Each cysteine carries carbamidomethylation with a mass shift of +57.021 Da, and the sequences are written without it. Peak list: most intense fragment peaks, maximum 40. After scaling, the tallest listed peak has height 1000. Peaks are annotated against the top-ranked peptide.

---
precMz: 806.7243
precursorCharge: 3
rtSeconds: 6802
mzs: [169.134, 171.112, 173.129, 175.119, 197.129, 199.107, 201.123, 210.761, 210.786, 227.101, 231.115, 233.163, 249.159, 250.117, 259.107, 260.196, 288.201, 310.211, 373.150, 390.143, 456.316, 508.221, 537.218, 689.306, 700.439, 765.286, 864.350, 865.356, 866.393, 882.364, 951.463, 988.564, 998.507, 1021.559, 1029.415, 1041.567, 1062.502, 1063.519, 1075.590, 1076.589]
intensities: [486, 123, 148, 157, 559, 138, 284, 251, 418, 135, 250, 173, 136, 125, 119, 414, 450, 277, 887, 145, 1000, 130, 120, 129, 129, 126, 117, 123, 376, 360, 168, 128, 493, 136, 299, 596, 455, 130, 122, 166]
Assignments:
866.393	y7
1062.502	y9 +PV
390.143	b3 +M[Oxidation]NQ
882.364	b7
1029.415	b8 +F
689.306	y6-CH4SO
998.507	y9-CH4SO
765.286	b6-H2O
864.350	b7-H2O
865.356	b7-NH3
1063.519	y9 M+1
Match: M[Oxidation]NQYETVFILTPVLSDEQM[Oxidation]K, high
Modified residues: oxidation on M1 and oxidation on M19; Formula: C106H168N24O36S2; Monoisotopic mass: 2417.1495 Da; Precursor error: +0.7 ppm; Intensity explained: 25%; Bonds covered: 5 of 19; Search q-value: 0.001; Observed mass: 2417.151 Da

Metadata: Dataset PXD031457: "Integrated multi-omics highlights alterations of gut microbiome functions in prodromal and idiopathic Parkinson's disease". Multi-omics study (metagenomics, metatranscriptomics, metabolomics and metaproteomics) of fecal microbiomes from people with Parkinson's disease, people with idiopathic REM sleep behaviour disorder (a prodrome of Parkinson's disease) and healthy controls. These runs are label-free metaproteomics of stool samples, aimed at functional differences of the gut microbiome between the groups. Recorded for this sample: organism: human gut metagenome; material: feces. enzyme=trypsin. Instrument: Q Exactive HF.